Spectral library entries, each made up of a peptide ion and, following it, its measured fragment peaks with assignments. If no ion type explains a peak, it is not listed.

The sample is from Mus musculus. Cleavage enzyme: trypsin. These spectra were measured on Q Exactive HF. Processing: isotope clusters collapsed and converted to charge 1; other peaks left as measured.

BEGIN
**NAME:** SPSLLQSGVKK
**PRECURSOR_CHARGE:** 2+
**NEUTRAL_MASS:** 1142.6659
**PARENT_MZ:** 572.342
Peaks
147.113;11% y1
157.097;15% a2
167.081;2% b2-H2O
173.128;2% int SL-CO
185.092;16% b2
201.123;5% int SL
244.129;2% a3
254.114;11% b3-H2O
272.124;9% b3
275.207;6% y2
357.212;1% a4
367.198;4% b4-H2O
385.208;5% b4
471.293;2% y9-H2O++
480.299;4% y9++
498.292;2% b5
518.328;10% y5
608.340;11% b6-H2O
626.348;1% b6
629.362;2% y6-NH3
646.386;8% y6
759.472;33% y7
869.475;2% b9
872.555;15% y8
941.582;1% y9-H2O
959.589;30% y9
1056.640;24% y10
1143.677;100% p
END
Conf.: 0.99

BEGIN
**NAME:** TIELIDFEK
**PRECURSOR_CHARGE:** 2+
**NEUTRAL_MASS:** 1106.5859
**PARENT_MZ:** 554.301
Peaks
147.113;4% y1
187.144;100% a2
197.129;2% b2-H2O
199.181;2% int LI-CO
201.123;1% int ID-CO
215.139;26% b2
225.123;1% int IE-H2O
227.176;1% int LI
229.119;2% int ID
235.108;1% int DF-CO
243.134;7% int IE
258.145;2% y2-H2O
263.102;2% int DF
276.155;5% y2
277.119;2% int FE
326.170;1% y5++
344.181;6% b3
392.146;2% int DFE
423.224;13% y3
471.245;2% int ELID
505.229;1% int IDFE
538.251;19% y4
651.335;15% y5
764.418;22% y6
875.451;14% y7-H2O
893.461;70% y7
END
Conf.: 0.99